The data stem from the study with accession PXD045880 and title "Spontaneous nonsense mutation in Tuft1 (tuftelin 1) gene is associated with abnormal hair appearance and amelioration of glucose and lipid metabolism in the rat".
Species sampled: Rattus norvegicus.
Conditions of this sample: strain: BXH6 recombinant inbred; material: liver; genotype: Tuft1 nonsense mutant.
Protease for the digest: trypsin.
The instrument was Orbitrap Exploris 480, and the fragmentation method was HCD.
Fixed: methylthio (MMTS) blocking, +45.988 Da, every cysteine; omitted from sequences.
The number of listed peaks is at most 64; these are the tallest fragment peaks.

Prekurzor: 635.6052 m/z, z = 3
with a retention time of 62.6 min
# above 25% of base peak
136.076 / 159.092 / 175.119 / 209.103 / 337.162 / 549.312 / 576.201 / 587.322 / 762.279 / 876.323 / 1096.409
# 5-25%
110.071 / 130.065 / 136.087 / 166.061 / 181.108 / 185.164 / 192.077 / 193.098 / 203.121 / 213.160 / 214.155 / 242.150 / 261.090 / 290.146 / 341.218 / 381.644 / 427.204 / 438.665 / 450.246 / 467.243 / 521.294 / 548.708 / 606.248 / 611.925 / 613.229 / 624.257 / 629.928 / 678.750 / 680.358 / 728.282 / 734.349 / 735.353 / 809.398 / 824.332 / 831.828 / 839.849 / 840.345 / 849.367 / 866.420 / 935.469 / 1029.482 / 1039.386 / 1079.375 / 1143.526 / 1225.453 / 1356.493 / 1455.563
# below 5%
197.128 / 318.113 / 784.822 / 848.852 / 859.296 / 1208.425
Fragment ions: 209.10 = b2 | 136.08 = Y immonium | 576.20 = y4 | 876.32 = y6 | 762.28 = y5 | 337.16 = b3 | 1096.41 = y8 | 159.09 = W immonium | 549.31 = b5 | 175.12 = y1 | 181.11 = a2 | 110.07 = H immonium | 450.25 = b4 | 1356.49 = y10 | 1225.45 = y9 | 427.20 = y3 | 866.42 = b8 | 840.35 = y13-17^2 | 242.15 = internal-QL | 678.75 = y10^2 | 214.16 = internal-QL-28 | 680.36 = b6 | 341.22 = internal-QLV | 438.67 = y6^2 | 548.71 = y8^2 | 611.93 = y14^3 | 290.15 = y2 | 839.85 = y13-18^2 | 1039.39 = y7 | 261.09 = internal-ME | 1455.56 = y11 | 381.64 = y5^2 | 629.93 = precursor-17^3 | 809.40 = b7 | 185.16 = internal-LV-28 | 1029.48 = b9 | 1143.53 = b10 | 613.23 = y9^2 | 213.16 = internal-LV | 728.28 = y11^2 | 1079.38 = y8-17 | 784.82 = y12^2 | 318.11 = internal-MEG | 859.30 = y6-17 | 1208.43 = y9-17 | 848.85 = y13^2
Potential peptides: {"AHQLVMEGYNWCHDR": "99%"}
Modifications: only the fixed ones
Chemical formula: C81H117N25O23S3
Calculated monoisotopic mass: 1903.7916 Da
Precursor mass error: +1.1 ppm
Share of listed intensity explained: 81%
Bond coverage: 14 of 14
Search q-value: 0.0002
Measured neutral mass: 1903.794 Da
Stretches of unproven order: none